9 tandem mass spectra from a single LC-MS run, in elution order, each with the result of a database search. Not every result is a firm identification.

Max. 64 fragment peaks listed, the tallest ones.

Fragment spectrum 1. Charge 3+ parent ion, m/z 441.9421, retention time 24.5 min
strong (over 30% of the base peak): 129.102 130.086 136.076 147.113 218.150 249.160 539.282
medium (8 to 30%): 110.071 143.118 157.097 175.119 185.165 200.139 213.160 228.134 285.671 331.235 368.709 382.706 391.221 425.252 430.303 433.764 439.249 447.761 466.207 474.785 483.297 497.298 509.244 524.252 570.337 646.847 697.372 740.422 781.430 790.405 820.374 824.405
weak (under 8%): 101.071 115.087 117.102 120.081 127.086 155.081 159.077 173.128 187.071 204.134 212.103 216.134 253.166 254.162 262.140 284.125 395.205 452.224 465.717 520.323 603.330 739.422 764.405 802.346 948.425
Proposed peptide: LRKD(+57.02)PNIVIAK
Conf.: uncertain
Lower-ranked matches: LRK(+57.02)DPNIVIAK [outside chance]; (+57.02)-LRKDPNIVIAK [outside chance]
Peak identities (best match): y1 147.113 | y2 218.150 | y3 331.235 | y4 430.303 | b4 570.337 | b4++ 285.671 | b6 781.430 | b6++ 391.221 | b7++ 447.761 | b8++ 497.298 | y1-H2O 129.102 | y1-NH3 130.086 | y2-H2O 200.139 | b2-NH3 253.166 | b2-NH3++ 127.086 | b6-NH3 764.405 | b6-NH3++ 382.706 | b7-NH3++ 439.249

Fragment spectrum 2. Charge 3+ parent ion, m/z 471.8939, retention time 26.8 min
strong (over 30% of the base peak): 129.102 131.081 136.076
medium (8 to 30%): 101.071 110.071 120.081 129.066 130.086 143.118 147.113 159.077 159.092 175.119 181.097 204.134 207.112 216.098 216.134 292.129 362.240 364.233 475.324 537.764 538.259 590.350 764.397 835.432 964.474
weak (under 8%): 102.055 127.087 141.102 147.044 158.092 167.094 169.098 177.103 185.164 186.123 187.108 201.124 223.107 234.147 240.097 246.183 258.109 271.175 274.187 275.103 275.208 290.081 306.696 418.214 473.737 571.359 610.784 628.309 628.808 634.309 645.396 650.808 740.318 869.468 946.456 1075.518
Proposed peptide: no peptide assigned

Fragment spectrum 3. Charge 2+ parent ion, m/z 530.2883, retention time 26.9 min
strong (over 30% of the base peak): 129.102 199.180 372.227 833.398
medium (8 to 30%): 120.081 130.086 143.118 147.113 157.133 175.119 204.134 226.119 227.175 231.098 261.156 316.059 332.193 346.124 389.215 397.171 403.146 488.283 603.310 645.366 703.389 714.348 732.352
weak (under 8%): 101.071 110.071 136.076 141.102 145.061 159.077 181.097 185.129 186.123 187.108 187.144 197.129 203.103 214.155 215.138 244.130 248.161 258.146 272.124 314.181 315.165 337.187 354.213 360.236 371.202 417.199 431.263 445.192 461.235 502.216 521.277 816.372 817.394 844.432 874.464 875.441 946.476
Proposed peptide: LITED(+57.02)VQGK
Conf.: uncertain
Lower-ranked matches: n/a
Peak identities: y1 147.113 | y2 204.134 | y3 332.193 | y4 431.263 | y5 603.310 | y6 732.352 | y7 833.398 | y7++ 417.199 | y8 946.476 | b2 227.175 | y1-H2O 129.102 | y1-NH3 130.086 | y2-H2O 186.123 | y2-NH3 187.108 | y3-H2O 314.181 | y3-NH3 315.165 | y7-NH3 816.372 | a2 199.180 | precursor-H2O++ 521.277 | int(IT-CO) 187.144 | int(IT-H2O) 197.129 | int(TE-CO) 203.103 | int(IT) 215.138 | int(TE) 231.098 | int(D(+57.02)V-CO) 244.130 | int(D(+57.02)V) 272.124 | int(TED(+57.02)) 403.146 | int(TED(+57.02)V) 502.216 | imm Q 101.071

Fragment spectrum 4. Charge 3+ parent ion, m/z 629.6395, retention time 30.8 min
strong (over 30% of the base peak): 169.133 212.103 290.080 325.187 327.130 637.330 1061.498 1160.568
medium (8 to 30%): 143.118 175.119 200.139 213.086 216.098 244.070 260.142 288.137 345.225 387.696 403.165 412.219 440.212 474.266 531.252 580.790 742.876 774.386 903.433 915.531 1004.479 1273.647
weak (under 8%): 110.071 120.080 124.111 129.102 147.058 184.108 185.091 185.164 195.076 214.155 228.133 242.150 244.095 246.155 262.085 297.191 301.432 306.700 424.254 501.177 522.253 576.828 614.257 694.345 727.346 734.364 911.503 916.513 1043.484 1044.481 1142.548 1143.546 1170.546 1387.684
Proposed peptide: (+43.01)-IMDPNIVGTEHYEVAR
Conf.: probable
Lower-ranked matches: n/a
Peak identities: y1 175.119 | y2 246.155 | y3 345.225 | y4 474.266 | y5 637.330 | y6 774.386 | y6++ 387.696 | y7 903.433 | y8 1004.479 | y9 1061.498 | y9++ 531.252 | y10 1160.568 | y10++ 580.790 | y11 1273.647 | y12 1387.684 | y12++ 694.345 | y13++ 742.876 | b2 288.137 | b3 403.165 | b5 614.257 | b6 727.346 | y9-H2O 1043.484 | y9-NH3 1044.481 | y9-H2O++ 522.253 | y10-H2O 1142.548 | y10-NH3 1143.546 | y13-NH3++ 734.364 | a1 129.102 | a2 260.142 | int(PN-CO) 184.108 | int(DP-CO) 185.091 | int(NI-CO) 200.139 | int(PN) 212.103 | int(DP) 213.086 | int(NI) 228.133 | int(PNI) 325.187 | int(DPN) 327.130 | int(PNIV) 424.254 | int(DPNI) 440.212 | imm H 110.071

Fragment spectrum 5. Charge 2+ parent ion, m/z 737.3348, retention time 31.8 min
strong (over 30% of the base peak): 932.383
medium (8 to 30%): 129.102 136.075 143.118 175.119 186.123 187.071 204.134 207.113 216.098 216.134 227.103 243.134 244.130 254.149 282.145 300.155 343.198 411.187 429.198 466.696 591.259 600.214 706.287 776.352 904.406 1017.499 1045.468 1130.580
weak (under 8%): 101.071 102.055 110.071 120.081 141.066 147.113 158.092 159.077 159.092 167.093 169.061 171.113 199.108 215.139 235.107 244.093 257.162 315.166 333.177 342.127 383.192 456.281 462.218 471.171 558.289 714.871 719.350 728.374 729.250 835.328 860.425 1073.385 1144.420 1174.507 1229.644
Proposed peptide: EGLELPEDEEE(+57.02)K
Conf.: favoured
Lower-ranked matches: n/a
Peak identities: y1 147.113 | y2 333.177 | y3 462.218 | y4 591.259 | y5 706.287 | y6 835.328 | y7 932.383 | y7++ 466.696 | y8 1045.468 | y9 1174.507 | b2 187.071 | b3 300.155 | b4 429.198 | y1-H2O 129.102 | y2-H2O 315.166 | b2-H2O 169.061 | b3-H2O 282.145 | b4-H2O 411.187 | a1 102.055 | a2 159.077 | int(GL-CO) 143.118 | int(GL) 171.113 | int(PE-CO) 199.108 | int(LE-CO) 215.139 | int(PE) 227.103 | int(LE) 243.134 | int(PED) 342.127 | int(PEDE) 471.171 | int(PEDEE) 600.214

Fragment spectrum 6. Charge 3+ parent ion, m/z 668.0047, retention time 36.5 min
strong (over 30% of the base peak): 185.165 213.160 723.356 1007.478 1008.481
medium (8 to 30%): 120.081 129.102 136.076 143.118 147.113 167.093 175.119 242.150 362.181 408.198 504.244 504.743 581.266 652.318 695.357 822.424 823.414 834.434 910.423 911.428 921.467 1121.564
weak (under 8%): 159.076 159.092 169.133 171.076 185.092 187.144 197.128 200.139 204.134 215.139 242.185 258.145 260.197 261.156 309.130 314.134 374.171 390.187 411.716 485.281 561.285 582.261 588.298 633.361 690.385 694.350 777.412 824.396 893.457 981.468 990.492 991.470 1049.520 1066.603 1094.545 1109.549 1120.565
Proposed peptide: H(+57.02)NVPFAVATSSGSGPFELK
Conf.: uncertain
Lower-ranked matches: (+57.02)-HNVPFAVATSSGSGPFELK [outside chance]
Peak identities (best match): y1 147.113 | y2 260.197 | y5 633.361 | y6 690.385 | y7 777.412 | y8 834.434 | y9 921.467 | y11 1109.549 | b2 309.130 | b3 408.198 | b5 652.318 | b6 723.356 | b6++ 362.181 | b7 822.424 | b7++ 411.716 | b8 893.457 | y1-H2O 129.102 | y2-H2O 242.185 | y10-H2O 990.492 | y10-NH3 991.470 | b3-H2O 390.187 | a1 167.093 | a6 695.357 | int(VP-CO) 169.133 | int(VP) 197.128 | int(AVA) 242.150 | int(PFE) 374.171 | imm F 120.081

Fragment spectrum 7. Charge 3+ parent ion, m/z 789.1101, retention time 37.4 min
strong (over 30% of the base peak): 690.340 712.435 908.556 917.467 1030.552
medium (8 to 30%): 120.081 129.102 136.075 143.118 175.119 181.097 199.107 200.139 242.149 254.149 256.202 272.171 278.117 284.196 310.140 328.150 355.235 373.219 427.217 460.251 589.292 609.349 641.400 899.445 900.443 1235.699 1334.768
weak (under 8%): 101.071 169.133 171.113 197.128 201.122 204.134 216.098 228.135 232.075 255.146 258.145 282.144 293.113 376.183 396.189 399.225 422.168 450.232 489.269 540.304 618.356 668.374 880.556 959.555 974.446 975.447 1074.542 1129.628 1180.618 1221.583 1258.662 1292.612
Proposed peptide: KGIQTIAPVPTEVIQVTESTPR selected as M+1
Conf.: secure
Lower-ranked matches: n/a
Peak identities: y1 175.119 | y2 272.171 | y3 373.219 | y4 460.251 | y5 589.292 | y6 690.340 | y8 917.467 | y9 1030.552 | y10 1129.628 | y11 1258.662 | b6 641.400 | b7 712.435 | b9 908.556 | b12 1235.699 | b12++ 618.356 | b13 1334.768 | y2-NH3 255.146 | y8-NH3 900.443 | y8-H2O++ 450.232 | b12-H2O++ 609.349 | a9 880.556 | int(GI-CO) 143.118 | int(PV-CO) 169.133 | int(GI) 171.113 | int(PT-H2O) 181.097 | int(PV) 197.128 | int(PT) 199.107 | int(QV-CO) 200.139 | int(VT) 201.122 | int(QV) 228.135 | int(IQ) 242.149 | int(PTE-H2O) 310.140 | int(PTE) 328.150 | int(VPTE) 427.217 | int(PTEVI) 540.304 | imm Q 101.071

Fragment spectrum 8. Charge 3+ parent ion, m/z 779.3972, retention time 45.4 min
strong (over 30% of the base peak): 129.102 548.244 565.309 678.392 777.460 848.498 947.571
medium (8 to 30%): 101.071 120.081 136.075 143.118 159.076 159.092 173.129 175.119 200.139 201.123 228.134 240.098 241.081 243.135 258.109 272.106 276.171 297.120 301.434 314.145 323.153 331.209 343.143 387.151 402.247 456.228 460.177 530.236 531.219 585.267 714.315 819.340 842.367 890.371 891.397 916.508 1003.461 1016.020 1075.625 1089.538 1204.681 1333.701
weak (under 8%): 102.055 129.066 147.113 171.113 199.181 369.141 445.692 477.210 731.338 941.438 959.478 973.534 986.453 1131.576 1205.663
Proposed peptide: no reliable match

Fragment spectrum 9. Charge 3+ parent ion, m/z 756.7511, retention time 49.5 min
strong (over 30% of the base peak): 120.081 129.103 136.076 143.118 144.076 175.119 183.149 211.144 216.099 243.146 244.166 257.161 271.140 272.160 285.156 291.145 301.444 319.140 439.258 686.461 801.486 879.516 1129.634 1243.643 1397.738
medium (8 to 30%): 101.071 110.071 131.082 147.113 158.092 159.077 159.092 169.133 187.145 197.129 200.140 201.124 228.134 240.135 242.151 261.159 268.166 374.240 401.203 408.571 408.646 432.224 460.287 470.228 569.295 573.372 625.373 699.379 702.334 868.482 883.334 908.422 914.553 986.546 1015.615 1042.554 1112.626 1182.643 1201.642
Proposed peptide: (+57.02)-TLESVDPLGGLNTIDILTAIR
Conf.: probable
Lower-ranked matches: n/a
Peak identities: y1 175.119 | y4 460.287 | y5 573.372 | y6 686.461 | y7 801.486 | y9 1015.615 | b1 159.077 | b2 272.160 | b3 401.203 | b6 702.334 | y1-NH3 158.092 | y10-NH3 1112.626 | b4-H2O 470.228 | b5-H2O 569.295 | a1 131.082 | a2 244.166 | int(LGG) 228.134 | int(PLG) 268.166 | int(GLN) 285.156

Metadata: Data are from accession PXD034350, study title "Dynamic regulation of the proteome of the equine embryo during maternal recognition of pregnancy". The sample originates from Equus caballus. Conditions of this sample: material: embryo (conceptus). Digestion enzyme: trypsin. The fragmentation method was HCD, and the measurements were made on Q Exactive HF.